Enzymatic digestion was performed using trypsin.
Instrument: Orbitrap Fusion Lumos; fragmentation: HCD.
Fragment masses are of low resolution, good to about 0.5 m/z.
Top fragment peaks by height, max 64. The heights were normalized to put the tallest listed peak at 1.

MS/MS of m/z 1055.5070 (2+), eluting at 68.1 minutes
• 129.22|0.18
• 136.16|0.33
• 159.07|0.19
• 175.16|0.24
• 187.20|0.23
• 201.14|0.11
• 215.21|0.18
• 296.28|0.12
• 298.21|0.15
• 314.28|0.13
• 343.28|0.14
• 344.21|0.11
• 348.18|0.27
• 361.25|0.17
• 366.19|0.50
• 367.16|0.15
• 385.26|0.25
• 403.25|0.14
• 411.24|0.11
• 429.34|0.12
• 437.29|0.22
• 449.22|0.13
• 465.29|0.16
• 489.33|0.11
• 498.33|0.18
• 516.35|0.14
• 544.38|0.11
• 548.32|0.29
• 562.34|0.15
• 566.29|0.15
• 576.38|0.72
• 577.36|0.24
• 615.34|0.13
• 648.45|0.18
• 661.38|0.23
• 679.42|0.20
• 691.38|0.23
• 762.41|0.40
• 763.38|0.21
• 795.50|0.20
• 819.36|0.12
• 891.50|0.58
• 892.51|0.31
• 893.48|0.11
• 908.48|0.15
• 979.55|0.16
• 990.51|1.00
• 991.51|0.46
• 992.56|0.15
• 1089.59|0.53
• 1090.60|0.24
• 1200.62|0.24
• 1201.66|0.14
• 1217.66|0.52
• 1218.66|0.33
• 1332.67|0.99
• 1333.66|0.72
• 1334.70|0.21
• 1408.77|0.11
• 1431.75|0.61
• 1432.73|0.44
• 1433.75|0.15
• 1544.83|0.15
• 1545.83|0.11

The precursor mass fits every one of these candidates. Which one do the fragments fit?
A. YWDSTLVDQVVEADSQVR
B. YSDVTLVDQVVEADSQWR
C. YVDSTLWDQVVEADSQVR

B, i.e. YSDVTLVDQVVEADSQWR. Matches among the b and y ions: 4 for A, 18 for B and 7 for C.

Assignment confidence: 0.99
Assignments:
ion	m/z
immonium W	159.07
y_1	175.16
y_2-H2O	343.28
b_3-H2O	348.18
y_2	361.25
b_3	366.19
b_3 M+1	367.16
a_4	437.29
b_4	465.29
y_3	489.33
b_5-H2O	548.32
b_5	566.29
y_4	576.38
y_4 M+1	577.36
b_6-H2O	661.38
b_6	679.42
y_5	691.38
y_6	762.41
y_6 M+1	763.38
y_7	891.50
y_7 M+1	892.51
b_8	893.48
y_8	990.51
y_8 M+1	991.51
y_9	1089.59
y_9 M+1	1090.60
y_10-NH3	1200.62
y_10	1217.66
y_10 M+1	1218.66
y_11	1332.67
y_11 M+1	1333.66
y_12	1431.75
y_12 M+1	1432.73
y_13	1544.83
y_13 M+1	1545.83